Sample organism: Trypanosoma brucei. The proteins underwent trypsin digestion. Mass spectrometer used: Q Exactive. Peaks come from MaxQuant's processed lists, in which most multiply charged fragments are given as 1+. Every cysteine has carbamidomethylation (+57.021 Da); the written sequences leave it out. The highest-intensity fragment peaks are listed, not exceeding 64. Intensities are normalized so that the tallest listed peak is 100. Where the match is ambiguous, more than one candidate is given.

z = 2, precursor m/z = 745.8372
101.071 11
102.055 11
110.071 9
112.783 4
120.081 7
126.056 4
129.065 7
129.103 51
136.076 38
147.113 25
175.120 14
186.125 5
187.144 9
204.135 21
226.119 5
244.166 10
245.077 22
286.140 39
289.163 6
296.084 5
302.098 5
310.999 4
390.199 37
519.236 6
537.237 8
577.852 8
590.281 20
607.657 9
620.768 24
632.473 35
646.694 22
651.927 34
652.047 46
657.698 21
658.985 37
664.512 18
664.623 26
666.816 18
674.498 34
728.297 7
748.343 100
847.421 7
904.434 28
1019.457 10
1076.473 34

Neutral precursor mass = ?
The m/z less the proton mass (1.00728), all multiplied by 2, is 1489.660 Da.

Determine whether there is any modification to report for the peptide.
None.

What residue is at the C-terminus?
K (lysine).

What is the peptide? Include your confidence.
LGDEGDGVSAAEGEGK
How sure: 99%

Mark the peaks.
y1 +K at 147.113, y2 +G at 204.135, y4 +GE at 390.199, y5 +E at 519.236, y6 +A at 590.281, y8 +SA at 748.343, y9 +V at 847.421, y10 +G at 904.434, y11 +D at 1019.457, y12 +G at 1076.473, b3 +LGD at 286.140, y1-H2O at 129.103, y2-H2O at 186.125, internal-GDE at 302.098, imm(E) at 102.055